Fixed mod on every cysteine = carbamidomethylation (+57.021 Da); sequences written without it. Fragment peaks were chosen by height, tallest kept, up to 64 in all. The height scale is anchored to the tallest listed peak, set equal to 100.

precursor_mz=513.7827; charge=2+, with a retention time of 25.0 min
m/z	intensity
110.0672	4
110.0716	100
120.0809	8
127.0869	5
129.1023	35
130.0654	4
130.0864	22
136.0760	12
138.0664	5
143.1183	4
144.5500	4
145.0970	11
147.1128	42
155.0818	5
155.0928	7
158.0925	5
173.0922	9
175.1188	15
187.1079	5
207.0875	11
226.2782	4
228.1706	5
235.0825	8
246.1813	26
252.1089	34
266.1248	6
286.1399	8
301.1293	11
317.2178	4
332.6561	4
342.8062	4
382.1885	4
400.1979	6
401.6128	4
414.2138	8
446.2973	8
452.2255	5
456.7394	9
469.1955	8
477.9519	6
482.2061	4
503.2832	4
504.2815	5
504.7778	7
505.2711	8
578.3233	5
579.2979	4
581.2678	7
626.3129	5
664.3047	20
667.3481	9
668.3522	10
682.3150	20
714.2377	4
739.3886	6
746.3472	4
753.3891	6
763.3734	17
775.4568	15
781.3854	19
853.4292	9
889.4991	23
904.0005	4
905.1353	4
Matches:
  HNSLETVVK: 99%
Modifications: none; Formula: C44H75N13O15; Matched intensity: 62%; Backbone bonds with an ion: 7 of 8; Species: Phaffia rhodozyma; Precursor neutral mass: 1025.551 Da; Order not shown by the fragments: S3-L4
Fragment ions:
110.0672	4	?
110.0716	100	immonium H
120.0809	8	?
127.0869	5	?
129.1023	35	y1-H2O
130.0654	4	?
130.0864	22	y1-NH3
136.0760	12	?
138.0664	5	?
143.1183	4	?
144.5500	4	?
145.0970	11	?
147.1128	42	y1
155.0818	5	?
155.0928	7	?
158.0925	5	?
173.0922	9	?
175.1188	15	?
187.1079	5	?
207.0875	11	?
226.2782	4	?
228.1706	5	y2-H2O
235.0825	8	b2-NH3
246.1813	26	y2
252.1089	34	b2
266.1248	6	?
286.1399	8	?
301.1293	11	?
317.2178	4	?
332.6561	4	b6-H2O^2
342.8062	4	?
382.1885	4	b7-H2O^2
400.1979	6	?
401.6128	4	?
414.2138	8	?
446.2973	8	y4
452.2255	5	b4
456.7394	9	?
469.1955	8	?
477.9519	6	?
482.2061	4	?
503.2832	4	?
504.2815	5	?
504.7778	7	p-H2O^2
505.2711	8	p-NH3^2
578.3233	5	?
579.2979	4	?
581.2678	7	b5
626.3129	5	?
664.3047	20	b6-H2O
667.3481	9	?
668.3522	10	?
682.3150	20	b6
714.2377	4	?
739.3886	6	?
746.3472	4	?
753.3891	6	a7
763.3734	17	b7-H2O
775.4568	15	y7
781.3854	19	b7
853.4292	9	?
889.4991	23	y8
904.0005	4	?
905.1353	4	?

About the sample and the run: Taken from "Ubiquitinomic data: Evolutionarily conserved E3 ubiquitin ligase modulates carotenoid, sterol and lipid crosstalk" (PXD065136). The biological source of the sample is Phaffia rhodozyma. Recorded for this sample: strain: CBS 6938; genotype: wild type; material: cells; time: 12 h culture; extract: K-ε-GG ubiquitin remnant peptide enrichment. The digestion used trypsin. Run on Q Exactive HF-X, fragmented with HCD.